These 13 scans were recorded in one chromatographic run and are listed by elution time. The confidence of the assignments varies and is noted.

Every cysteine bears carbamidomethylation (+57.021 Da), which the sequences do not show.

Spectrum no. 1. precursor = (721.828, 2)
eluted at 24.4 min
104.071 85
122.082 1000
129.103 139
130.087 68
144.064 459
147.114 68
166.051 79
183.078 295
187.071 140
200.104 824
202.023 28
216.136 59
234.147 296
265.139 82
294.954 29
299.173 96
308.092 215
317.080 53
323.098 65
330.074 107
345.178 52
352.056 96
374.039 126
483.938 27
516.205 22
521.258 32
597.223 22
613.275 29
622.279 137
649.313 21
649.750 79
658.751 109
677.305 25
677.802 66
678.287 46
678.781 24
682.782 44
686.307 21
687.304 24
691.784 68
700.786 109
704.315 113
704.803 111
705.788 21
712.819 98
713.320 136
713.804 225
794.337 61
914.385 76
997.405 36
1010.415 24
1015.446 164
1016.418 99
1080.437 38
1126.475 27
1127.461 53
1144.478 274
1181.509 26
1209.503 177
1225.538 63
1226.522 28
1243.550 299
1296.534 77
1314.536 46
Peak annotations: 129.10: y1-18, 130.09: y1-17, 147.11: y1, 183.08: b2-17, 200.10: b2, 216.14: y2-18, 234.15: y2, 299.17: b3, 345.18: y3-18, 521.26: y5, 613.28: y11-18(2+), 622.28: y11(2+), 649.31: y6, 677.31: y12-18(2+), 677.80: y12-17(2+), 686.31: y12(2+), 712.82: parent-18(2+), 713.32: parent-17(2+), 794.34: b7, 914.39: y8, 1015.45: y9, 1126.48: y10-18, 1127.46: y10-17, 1144.48: y10, 1181.51: a11, 1209.50: b11, 1225.54: y11-18, 1226.52: y11-17, 1243.55: y11, 1296.53: b12
Likeliest peptide: AQVETNEQGTESK with a sodium ion in place of a proton (+21.982 Da) (unlocalised)
Estimated confidence: 90%

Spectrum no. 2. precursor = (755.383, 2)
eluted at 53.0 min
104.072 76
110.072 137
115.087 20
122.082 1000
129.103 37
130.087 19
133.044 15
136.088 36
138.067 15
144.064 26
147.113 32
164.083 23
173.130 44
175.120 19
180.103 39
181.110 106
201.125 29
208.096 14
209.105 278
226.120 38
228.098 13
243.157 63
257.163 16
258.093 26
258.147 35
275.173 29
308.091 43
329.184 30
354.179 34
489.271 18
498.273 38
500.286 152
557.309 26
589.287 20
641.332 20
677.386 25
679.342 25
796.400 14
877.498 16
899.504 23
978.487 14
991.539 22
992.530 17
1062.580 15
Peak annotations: 129.10: y1-18, 130.09: y1-17, 133.04: immonium C(cam), 147.11: y1, 173.13: a2, 201.13: b2, 677.39: y5, 877.50: y7, 991.54: y8, 1062.58: y9
Likeliest peptide: SLSCANTVCTLRK
Estimated confidence: 90%

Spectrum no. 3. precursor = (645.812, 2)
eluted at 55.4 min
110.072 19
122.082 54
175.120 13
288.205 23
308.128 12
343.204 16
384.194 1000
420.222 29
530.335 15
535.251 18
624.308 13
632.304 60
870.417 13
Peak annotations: 110.07: immonium H, 175.12: y1, 308.13: b2, 420.22: y4, 535.25: y5, 632.30: y6, 870.42: y8
Likeliest peptide: [Carbamyl]-YTLTHPDGTSR
Estimated confidence: 40%

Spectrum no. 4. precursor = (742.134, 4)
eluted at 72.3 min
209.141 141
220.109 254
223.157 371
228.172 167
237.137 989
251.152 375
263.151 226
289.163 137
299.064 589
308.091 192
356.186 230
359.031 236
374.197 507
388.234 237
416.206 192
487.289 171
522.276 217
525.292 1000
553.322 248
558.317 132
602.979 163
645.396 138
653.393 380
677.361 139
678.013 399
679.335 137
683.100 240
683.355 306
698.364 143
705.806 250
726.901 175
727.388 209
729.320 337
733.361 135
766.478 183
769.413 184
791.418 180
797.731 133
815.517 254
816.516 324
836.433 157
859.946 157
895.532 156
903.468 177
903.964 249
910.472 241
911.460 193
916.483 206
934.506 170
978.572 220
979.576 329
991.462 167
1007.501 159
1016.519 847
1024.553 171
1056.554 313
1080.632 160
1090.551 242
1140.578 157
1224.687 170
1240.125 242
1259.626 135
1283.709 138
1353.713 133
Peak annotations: 209.14: a2, 223.16: HI-28 internal, 237.14: b2, 251.15: HI internal, 263.15: y4(2+), 289.16: y2, 356.19: b3-18, 374.20: b3, 388.23: y3, 487.29: b4, 525.29: y4, 558.32: b5, 653.39: y5, 677.36: y11(2+), 678.01: y17(3+), 683.10: y23(4+), 683.36: y23(4+) M+1, 726.90: y12(2+), 766.48: y6, 769.41: b7-18, 791.42: y13(2+), 859.95: y14(2+), 895.53: y7, 903.47: y15(2+), 903.96: y15(2+) M+1, 910.47: y23(3+), 916.48: b8-18, 934.51: b8, 1007.50: y17-18(2+), 1016.52: y17(2+), 1024.55: y8, 1140.58: y19(2+), 1224.69: y10, 1240.13: y21(2+), 1353.71: y11
Likeliest peptide: VHHIAQTFPESHEVESLEELKHVNR
Estimated confidence: 75%

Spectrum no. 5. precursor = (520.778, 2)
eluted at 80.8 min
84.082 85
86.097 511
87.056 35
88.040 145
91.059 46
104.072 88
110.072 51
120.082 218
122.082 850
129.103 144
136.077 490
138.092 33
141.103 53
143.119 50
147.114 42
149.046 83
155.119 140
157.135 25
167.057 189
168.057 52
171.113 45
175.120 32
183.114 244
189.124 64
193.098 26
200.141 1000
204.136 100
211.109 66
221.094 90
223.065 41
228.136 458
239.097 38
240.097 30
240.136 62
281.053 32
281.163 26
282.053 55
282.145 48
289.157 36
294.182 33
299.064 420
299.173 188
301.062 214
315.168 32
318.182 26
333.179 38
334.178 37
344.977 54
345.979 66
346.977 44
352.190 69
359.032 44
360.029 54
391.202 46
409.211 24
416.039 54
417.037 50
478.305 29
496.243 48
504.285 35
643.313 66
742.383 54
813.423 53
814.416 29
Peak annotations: nothing assigned
Likeliest peptide: none found

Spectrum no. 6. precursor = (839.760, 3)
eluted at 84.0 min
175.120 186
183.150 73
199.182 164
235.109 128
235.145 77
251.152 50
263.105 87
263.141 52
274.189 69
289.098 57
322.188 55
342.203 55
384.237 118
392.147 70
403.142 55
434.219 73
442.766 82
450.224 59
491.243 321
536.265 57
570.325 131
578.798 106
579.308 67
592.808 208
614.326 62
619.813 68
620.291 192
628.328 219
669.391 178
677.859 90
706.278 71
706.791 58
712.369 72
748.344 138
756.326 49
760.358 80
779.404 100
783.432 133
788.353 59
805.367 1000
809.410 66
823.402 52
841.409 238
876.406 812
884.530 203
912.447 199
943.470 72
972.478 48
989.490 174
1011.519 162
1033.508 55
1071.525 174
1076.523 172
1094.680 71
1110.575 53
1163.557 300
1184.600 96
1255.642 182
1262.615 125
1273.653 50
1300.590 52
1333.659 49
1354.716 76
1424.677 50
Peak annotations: 175.12: y1, 274.19: y2, 289.10: CQ internal, 384.24: b3, 403.14: NCQ internal, 434.22: y3, 491.24: y4, 536.27: b8(2+), 570.33: b4, 592.81: b9(2+), 619.81: b10-17(2+), 620.29: y5, 628.33: b10(2+), 669.39: b5, 677.86: b11(2+), 712.37: b12-18(2+), 748.34: y6, 779.40: y15-17(2+), 783.43: b6, 788.35: y7-17, 805.37: y7, 876.41: y8, 943.47: b7, 972.48: y9-17, 989.49: y9, 1033.51: b19-18(2+), 1071.53: b8, 1076.52: y10, 1163.56: y11, 1184.60: b9, 1255.64: b10, 1262.62: y12, 1333.66: y13, 1354.72: b11
Likeliest peptide: RQVWVNCQLAVSSLAGQEGCVR
Estimated confidence: 75%

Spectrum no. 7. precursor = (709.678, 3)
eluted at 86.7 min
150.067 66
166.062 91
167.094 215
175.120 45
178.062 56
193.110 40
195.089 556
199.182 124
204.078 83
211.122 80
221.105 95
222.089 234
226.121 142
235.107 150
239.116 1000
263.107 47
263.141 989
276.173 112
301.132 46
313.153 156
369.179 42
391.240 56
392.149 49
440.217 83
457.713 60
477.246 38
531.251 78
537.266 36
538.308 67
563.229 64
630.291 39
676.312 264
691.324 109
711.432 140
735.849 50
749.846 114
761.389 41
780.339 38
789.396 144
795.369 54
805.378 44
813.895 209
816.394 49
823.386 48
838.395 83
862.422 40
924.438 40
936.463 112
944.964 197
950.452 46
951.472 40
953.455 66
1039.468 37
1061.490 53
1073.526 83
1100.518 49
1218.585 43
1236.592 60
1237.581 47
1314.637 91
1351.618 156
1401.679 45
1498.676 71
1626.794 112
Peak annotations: 211.12: a2, 221.11: b2-18, 239.12: b2, 263.14: y2, 313.15: PQS internal, 391.24: y3, 457.71: b8(2+), 477.25: PHEI internal, 538.31: y4, 563.23: FHYD internal, 630.29: b6-18, 676.31: PQSPHE internal, 795.37: b13(2+), 816.39: y6, 823.39: y13-18(2+), 924.44: b15-17(2+), 936.46: y15-17(2+), 944.96: y15(2+), 953.46: y7, 1100.52: y8
Likeliest peptide: THPQSPHEIFHYDFKPF
Estimated confidence: 99%

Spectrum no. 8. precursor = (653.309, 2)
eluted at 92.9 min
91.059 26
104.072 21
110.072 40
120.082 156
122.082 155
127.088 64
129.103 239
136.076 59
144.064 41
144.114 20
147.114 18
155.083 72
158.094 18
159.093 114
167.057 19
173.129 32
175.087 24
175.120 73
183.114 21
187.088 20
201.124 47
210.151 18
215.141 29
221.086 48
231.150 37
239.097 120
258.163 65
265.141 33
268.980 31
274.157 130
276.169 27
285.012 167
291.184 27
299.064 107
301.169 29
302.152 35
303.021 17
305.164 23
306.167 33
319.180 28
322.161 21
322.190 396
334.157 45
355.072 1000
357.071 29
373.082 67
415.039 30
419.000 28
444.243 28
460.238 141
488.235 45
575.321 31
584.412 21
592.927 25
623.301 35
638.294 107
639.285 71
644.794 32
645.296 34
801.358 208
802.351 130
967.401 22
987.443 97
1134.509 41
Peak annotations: 120.08: immonium F, 136.08: immonium Y, 144.11: a1, 158.09: y1-17, 159.09: immonium W, 175.12: y1, 291.18: a2, 301.17: b2-18, 302.15: b2-17, 305.16: y2-17, 319.18: b2, 322.19: y2, 488.24: b3-17, 638.29: y5, 644.79: parent-17(2+), 645.30: parent-17(2+) M+1, 801.36: y6, 967.40: b7-17, 987.44: y7, 1134.51: y8
Likeliest peptide: [Carbamyl]-KFWYSNDFR
Estimated confidence: 75%
Also possible: K[Carbamyl]FWYSNDFR [15%]

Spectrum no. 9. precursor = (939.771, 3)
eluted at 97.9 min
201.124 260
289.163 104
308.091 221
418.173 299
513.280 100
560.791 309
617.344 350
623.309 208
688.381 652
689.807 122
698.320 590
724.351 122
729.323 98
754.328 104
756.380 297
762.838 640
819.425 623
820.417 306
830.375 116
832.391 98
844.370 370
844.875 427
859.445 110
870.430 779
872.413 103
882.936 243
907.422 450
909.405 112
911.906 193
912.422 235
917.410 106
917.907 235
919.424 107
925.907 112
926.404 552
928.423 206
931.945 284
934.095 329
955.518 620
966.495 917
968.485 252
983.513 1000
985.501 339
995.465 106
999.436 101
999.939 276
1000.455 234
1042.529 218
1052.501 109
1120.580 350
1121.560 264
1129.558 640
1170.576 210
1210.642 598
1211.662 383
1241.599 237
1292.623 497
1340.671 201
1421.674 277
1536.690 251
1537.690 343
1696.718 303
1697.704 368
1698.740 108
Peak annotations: 289.16: y2, 513.28: b4, 560.79: b9(2+), 617.34: y5, 688.38: y6, 689.81: b11-17(2+), 698.32: b11(2+), 754.33: b12-17(2+), 756.38: b6, 762.84: b12(2+), 819.43: y7, 844.37: b13(2+), 844.88: b13(2+) M+1, 870.43: b7, 917.41: y14(2+), 917.91: y14(2+) M+1, 925.91: b14(2+), 926.40: b14(2+) M+1, 955.52: a8, 966.50: y8, 983.51: b8, 999.44: b15(2+), 999.94: b15(2+) M+1, 1120.58: b9, 1129.56: y9, 1292.62: y10, 1421.67: y11, 1536.69: y12, 1537.69: y12 M+1, 1696.72: y13
Likeliest peptide: RNEIGWNIHCDEYYFMASQLNR with an M+1 precursor
Estimated confidence: 99%

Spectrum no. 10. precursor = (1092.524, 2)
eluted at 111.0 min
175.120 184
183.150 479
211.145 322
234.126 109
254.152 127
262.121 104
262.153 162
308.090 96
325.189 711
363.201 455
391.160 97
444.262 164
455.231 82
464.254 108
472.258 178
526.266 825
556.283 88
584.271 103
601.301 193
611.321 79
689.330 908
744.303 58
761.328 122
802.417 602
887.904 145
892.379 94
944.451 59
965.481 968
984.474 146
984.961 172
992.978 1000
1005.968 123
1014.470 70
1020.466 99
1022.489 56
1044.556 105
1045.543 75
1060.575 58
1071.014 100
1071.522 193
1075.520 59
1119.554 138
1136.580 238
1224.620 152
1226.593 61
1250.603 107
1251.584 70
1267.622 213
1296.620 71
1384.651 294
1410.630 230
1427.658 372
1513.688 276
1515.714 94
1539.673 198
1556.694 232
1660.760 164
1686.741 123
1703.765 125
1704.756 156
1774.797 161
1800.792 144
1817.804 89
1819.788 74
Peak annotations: 175.12: y1, 183.15: PL-28 internal, 211.15: PL internal, 234.13: NF-28 internal, 254.15: b3, 262.12: NF internal, 262.15: y2, 325.19: PLN internal, 363.20: y3, 464.25: b5-17, 472.26: PLNF internal, 526.27: y4, 601.30: PLNFE internal, 611.32: b6-17, 689.33: y5, 761.33: PLNFEC internal, 802.42: y6, 965.48: y7, 1005.97: y15-17(2+), 1014.47: y15(2+), 1119.55: y8-17, 1136.58: y8, 1250.60: y9-17, 1267.62: y9, 1410.63: y10-17, 1427.66: y10, 1539.67: y11-17, 1556.69: y11, 1686.74: y12-17, 1703.77: y12, 1704.76: y12 M+1, 1800.79: y13-17, 1817.80: y13
Likeliest peptide: GVPLNFECMK[Carbamyl]YLYYTSR
Estimated confidence: 90%

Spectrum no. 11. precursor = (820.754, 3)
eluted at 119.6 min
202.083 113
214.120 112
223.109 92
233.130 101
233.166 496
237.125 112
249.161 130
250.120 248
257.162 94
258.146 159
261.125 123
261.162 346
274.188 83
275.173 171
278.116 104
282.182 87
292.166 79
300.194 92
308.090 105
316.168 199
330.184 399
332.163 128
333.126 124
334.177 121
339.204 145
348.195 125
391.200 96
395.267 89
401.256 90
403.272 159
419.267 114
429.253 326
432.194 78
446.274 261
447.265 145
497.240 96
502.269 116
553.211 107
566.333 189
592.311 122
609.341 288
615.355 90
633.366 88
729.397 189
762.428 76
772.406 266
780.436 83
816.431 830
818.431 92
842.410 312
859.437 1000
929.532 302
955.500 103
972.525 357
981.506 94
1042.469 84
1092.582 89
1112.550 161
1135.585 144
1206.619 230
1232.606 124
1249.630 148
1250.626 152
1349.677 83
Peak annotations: 202.08: SN internal, 214.12: VN internal, 233.17: a2, 250.12: NY-28 internal, 257.16: y2-18, 258.15: y2-17, 261.16: b2, 275.17: y2, 278.12: NY internal, 282.18: SVL-18 internal, 300.19: SVL internal, 316.17: FSV-18 internal, 330.18: b3-18, 333.13: SNM internal, 334.18: FSV internal, 348.20: b3, 391.20: NYI internal, 419.27: a4, 429.25: b4-18, 432.19: SNMV internal, 446.27: y3, 447.27: b4, 592.31: y4-17, 609.34: y4, 762.43: b7-18, 772.41: y5, 780.44: b7, 842.41: y6-17, 859.44: y6, 955.50: y7-17, 972.53: y7, 981.51: b9, 1112.55: b10, 1135.59: y8, 1232.61: y9-17, 1249.63: y9, 1250.63: y9 M+1
Likeliest peptide: IFSVLGYSNMVNYISYYK[Carbamyl]QK
Estimated confidence: 90%

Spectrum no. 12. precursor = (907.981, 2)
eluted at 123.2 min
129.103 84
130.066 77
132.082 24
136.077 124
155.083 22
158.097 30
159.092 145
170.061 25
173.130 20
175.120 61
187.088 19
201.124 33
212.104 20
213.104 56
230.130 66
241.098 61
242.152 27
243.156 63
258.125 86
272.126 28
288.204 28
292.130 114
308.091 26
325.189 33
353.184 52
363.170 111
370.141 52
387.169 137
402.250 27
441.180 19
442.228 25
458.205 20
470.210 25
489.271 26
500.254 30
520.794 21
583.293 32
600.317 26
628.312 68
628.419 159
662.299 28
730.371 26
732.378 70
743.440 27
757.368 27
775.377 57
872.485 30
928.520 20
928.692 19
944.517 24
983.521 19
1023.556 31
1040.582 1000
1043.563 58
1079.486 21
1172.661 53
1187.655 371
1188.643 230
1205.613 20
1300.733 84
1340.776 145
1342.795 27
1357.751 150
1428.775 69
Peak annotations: 159.09: immonium W, 175.12: y1, 230.13: a2, 242.15: AGL internal, 258.13: b2, 272.13: AEA internal, 288.20: y2, 387.17: b3, 402.25: y3, 458.21: b4, 520.79: y9(2+), 600.32: a6, 628.31: b6, 628.42: y5, 743.44: y6, 757.37: b7-18, 775.38: b7, 872.49: y7, 1023.56: y9-17, 1040.58: y9, 1187.66: y10, 1300.73: y11, 1357.75: y12, 1428.78: y13
Likeliest peptide: WAEAGLFPAEDLLNLR
Estimated confidence: 99%

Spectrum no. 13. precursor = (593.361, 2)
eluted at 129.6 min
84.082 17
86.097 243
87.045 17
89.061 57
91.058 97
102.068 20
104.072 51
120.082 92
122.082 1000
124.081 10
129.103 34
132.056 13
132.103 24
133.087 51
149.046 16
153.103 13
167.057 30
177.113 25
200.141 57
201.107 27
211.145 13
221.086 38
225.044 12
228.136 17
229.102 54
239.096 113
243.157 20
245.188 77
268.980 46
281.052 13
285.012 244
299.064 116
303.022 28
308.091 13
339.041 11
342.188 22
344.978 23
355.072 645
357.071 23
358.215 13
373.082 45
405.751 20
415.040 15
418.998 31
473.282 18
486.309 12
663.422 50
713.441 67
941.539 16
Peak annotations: 84.08: immonium K-17, 86.10: immonium L/I, 120.08: immonium F, 132.10: y1, 200.14: a2, 228.14: b2, 245.19: y2, 405.75: b7(2+), 473.28: y4, 713.44: b6, 941.54: b8
Likeliest peptide: NLKPLFPMLL
Estimated confidence: 70%

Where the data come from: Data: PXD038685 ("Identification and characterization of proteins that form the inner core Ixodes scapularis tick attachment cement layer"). Organisms in this study: Ixodes scapularis and Oryctolagus cuniculus. Cleavage enzyme: trypsin. Mass spectrometer used: Q Exactive HF.